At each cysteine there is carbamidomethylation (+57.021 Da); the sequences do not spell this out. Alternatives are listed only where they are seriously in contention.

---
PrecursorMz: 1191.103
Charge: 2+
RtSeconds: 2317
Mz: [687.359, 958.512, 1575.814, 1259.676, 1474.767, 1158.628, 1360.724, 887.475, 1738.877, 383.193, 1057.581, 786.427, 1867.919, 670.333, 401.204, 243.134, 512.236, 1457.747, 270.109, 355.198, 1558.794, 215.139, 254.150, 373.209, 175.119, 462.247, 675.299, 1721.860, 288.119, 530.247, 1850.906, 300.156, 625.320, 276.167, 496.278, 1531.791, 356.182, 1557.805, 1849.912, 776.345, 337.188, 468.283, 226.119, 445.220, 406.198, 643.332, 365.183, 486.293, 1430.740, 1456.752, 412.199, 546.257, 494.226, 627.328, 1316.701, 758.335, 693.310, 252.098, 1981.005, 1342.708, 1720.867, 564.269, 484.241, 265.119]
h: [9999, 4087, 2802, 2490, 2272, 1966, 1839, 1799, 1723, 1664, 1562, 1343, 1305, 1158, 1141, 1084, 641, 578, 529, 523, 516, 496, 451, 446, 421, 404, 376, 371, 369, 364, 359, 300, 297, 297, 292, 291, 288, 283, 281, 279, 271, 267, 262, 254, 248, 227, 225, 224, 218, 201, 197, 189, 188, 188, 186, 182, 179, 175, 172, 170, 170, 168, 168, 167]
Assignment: IEGTIEYTNTTTVATVPQWTR
ID confidence: 0.99
Close rivals: nothing close
Observed mass: 2380.191 Da | Residues whose order the peaks leave open: I1-E2, P17-Q18
Peak assignments:
175.12,y1+
215.14,a2+
226.12,int. PQ
243.13,b2+
265.12,int. YT
270.11,int. EGT-H2O
276.17,y2+
288.12,int. EGT
300.16,b3+
373.21,a4+
383.19,b4-H2O+
401.20,b4+
406.20,int. IEY
412.20,int. PQW
445.22,y3-NH3+
462.25,y3+
496.28,b5-H2O+
625.32,b6-H2O+
643.33,b6+
670.33,y5-NH3+
687.36,y5+
786.43,y6+
887.48,y7+
958.51,y8+
1057.58,y9+
1158.63,y10+
1259.68,y11+
1342.71,y12-H2O+
1360.72,y12+
1456.75,y13-H2O+
1457.75,y13-NH3+
1474.77,y13+
1557.81,y14-H2O+
1558.79,y14-NH3+
1575.81,y14+
1720.87,y15-H2O+
1721.86,y15-NH3+
1738.88,y15+
1849.91,y16-H2O+
1850.91,y16-NH3+
1867.92,y16+
1981.01,y17+

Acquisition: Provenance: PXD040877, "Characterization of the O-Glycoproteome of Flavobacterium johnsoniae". The analysed material came from Flavobacterium johnsoniae UW101. Enzyme used for proteolysis: trypsin. Mass spectrometer: Orbitrap Fusion Lumos.